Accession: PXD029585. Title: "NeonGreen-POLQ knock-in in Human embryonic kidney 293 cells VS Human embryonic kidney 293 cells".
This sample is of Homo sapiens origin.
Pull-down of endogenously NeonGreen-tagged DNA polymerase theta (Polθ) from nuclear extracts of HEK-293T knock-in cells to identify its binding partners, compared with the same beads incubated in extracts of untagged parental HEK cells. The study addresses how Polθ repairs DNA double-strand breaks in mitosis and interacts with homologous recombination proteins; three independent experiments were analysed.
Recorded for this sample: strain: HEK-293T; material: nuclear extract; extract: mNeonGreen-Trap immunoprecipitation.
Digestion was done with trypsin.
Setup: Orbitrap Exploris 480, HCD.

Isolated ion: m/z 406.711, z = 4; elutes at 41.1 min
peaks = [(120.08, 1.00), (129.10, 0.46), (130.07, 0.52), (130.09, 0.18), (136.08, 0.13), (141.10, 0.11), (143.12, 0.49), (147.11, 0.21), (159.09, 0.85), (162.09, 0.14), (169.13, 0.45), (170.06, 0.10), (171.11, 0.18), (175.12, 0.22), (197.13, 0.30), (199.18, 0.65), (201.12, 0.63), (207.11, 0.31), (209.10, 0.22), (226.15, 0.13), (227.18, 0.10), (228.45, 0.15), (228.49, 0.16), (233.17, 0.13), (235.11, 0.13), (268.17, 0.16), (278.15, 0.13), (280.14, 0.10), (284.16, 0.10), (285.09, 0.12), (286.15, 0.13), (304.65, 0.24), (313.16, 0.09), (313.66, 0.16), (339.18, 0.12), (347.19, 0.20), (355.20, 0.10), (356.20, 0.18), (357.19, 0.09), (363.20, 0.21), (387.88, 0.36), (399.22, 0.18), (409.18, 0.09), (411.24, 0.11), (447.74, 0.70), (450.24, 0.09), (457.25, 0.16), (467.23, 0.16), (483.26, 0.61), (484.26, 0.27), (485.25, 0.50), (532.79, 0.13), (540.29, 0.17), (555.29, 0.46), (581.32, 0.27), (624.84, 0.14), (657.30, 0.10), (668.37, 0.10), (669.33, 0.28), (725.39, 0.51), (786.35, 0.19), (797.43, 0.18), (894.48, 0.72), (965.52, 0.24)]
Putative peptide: ERAQWDIGIAHAEK (0.99)
PTMs: none
Matched intensity: 32%
Bond coverage: 10 of 13
From protein: Histone-lysine N-methyltransferase NSD3 (NSD3, Q9BZ95)
Location: 364-377
Organism: Homo sapiens
Order not shown by the fragments: E1-R2, W5-D6, A12-E13
Fragment assignments: 147.11 -> y1, 347.19 -> y3, 484.26 -> y4, 162.09 -> y4+++, 555.29 -> y5, 278.15 -> y5++, 668.37 -> y6, 725.39 -> y7, 363.20 -> y7++, 286.15 -> b2, 357.19 -> b3, 485.25 -> b4, 786.35 -> b6, 129.10 -> y1-H2O, 130.09 -> y1-NH3, 339.18 -> b3-H2O, 467.23 -> b4-H2O, 457.25 -> a4, 280.14 -> internal-AHA, 356.20 -> internal-RAQ, 409.18 -> internal-AHAE, 159.09 -> imm(W)